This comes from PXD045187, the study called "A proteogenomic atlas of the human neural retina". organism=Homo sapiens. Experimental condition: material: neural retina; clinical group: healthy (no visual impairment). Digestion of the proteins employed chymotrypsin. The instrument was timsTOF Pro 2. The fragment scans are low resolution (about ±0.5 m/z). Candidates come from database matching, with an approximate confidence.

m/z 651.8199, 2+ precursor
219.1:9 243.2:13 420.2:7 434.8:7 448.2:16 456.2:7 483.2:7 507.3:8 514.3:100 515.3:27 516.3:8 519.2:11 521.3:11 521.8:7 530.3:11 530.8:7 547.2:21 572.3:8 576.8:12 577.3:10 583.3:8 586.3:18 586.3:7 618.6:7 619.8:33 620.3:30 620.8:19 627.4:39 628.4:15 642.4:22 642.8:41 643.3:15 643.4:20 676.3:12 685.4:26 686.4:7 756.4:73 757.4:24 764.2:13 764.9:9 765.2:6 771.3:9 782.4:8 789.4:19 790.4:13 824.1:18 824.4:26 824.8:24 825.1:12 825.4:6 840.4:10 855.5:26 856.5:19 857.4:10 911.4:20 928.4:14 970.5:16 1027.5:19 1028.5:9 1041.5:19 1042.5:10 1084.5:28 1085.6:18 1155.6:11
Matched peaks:
* 514.3 = y4
* 627.4 = y5
* 756.4 = y6
* 855.5 = y7
* 970.5 = y8
* 1027.5 = y9
* 1084.5 = y10
* 1155.6 = y11
* 219.1 = b2
* 448.2 = b5
* 547.2 = b6
* 676.3 = b7
* 789.4 = b8
* 521.8 = b10++
* 586.3 = b11++
* 243.2 = y2-H2O
* 771.3 = b8-H2O
* 420.2 = a5
* 519.2 = a6
* 642.8 = prec-H2O++
* 515.3 = y4 M+1
* 628.4 = y5 M+1
* 757.4 = y6 M+1
* 790.4 = b8 M+1
* 1028.5 = y9 M+1
* 1085.6 = y10 M+1
Shortlist:
- M(+15.99)AGGDVELPREL	secure, 99%
Molecular formula: C54H91N15O20S | Monoisotopic mass: 1301.6286 Da | Precursor error: -2.5 ppm | Matched intensity: 54% | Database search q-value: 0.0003 | Protein match: Complexin-3 (CPLX3, Q8WVH0) | Location: 94-105 | Taxon: Homo sapiens | Residues whose order the peaks leave open: P9-R10